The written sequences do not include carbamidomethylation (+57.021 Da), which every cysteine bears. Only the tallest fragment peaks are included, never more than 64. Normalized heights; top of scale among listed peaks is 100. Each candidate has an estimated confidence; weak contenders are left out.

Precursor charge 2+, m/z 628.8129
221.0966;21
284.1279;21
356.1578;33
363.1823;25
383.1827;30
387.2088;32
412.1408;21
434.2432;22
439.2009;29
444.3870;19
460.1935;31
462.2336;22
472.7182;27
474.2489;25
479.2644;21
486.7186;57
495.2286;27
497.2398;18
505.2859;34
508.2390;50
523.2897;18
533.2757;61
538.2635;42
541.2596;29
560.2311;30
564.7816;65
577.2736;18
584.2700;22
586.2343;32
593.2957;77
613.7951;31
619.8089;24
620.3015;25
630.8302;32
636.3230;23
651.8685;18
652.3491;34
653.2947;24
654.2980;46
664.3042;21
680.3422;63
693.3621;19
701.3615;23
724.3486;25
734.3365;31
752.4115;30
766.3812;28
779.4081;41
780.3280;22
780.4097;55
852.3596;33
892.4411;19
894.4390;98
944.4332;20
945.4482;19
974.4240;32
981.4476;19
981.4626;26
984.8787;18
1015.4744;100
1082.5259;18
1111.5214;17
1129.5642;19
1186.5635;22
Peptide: AGIAT(-h2o)HFVDSEK - 90%
Chemical formula: C56H85N15O18; Mass error: -6.7 ppm; Matched intensity: 42%; Bond coverage: 9 of 11; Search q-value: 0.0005; Observed mass: 1255.611 Da; Order not fixed by the main ion series: T5-H6, E11-K12
Assignments:
363.18 → y3
439.20 → AT(-h2o)HF internal
460.19 → y4-H2O
472.72 → y8²⁺
508.24 → y9²⁺
533.28 → b6
564.78 → y10²⁺
577.27 → y5
593.30 → y11²⁺
619.81 → prec-H2O²⁺
620.30 → prec-NH3²⁺
652.35 → a7
680.34 → b7
724.35 → y6
779.41 → b8
894.44 → b9
944.43 → y8
981.46 → b10
1015.47 → y9
1111.52 → y10-NH3

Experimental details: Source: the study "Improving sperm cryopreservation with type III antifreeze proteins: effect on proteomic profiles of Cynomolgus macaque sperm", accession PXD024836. Protease for the digest: trypsin. What were the spectra measured on? timsTOF Pro.